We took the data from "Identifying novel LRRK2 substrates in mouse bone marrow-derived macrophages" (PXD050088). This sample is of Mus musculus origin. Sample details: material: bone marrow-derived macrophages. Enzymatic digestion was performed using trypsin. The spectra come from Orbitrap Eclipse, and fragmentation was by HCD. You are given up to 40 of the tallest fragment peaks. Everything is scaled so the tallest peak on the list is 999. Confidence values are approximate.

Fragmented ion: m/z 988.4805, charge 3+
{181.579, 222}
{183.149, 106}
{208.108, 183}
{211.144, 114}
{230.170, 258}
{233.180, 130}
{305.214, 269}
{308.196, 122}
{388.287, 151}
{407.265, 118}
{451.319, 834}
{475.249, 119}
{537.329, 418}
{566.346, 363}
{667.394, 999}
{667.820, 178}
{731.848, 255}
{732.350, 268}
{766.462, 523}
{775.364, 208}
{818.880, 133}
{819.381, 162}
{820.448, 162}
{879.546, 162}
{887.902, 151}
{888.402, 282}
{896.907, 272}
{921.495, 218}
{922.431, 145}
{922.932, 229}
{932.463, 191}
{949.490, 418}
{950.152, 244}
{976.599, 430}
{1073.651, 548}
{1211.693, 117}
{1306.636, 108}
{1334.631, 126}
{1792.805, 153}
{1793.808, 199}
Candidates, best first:
1. (+304.21)-TREEEPC(+57.02)QQSSSS(+79.97)PPLVTDK(+304.21) - 90%
2. (+304.21)-TREEEPC(+57.02)QQSSS(+79.97)SPPLVTDK(+304.21) - 10%
Molecular formula: C108[13C]14H202N29[15N]4O47PS
Monoisotopic mass: 2962.4240 Da
Cleavages seen: 13 of 19
Order not shown by the fragments: T1-E4, P6-Q8, S12-S13
Identified fragments for the leading candidate:
y3	667.39
y1	451.32
y7	1073.65
y4	766.46
y6	976.60
y7²⁺	537.33
b5	949.49
y2	566.35
b13-H3PO4²⁺	896.91
cleaved tag	305.21
b9²⁺ iso1	732.35
b9²⁺	731.85
a5	921.50
b10²⁺	775.36
b13-H3PO4 iso1	1793.81
b5-NH3	932.46
b8²⁺	667.82
b4	820.45
y5	879.55
b11²⁺ iso1	819.38
b13-H3PO4	1792.81
b11²⁺	818.88
b8	1334.63
int PPL	308.20
b5²⁺	475.25
int PPLV	407.27
int PL	211.14
a8	1306.64
int PL-CO	183.15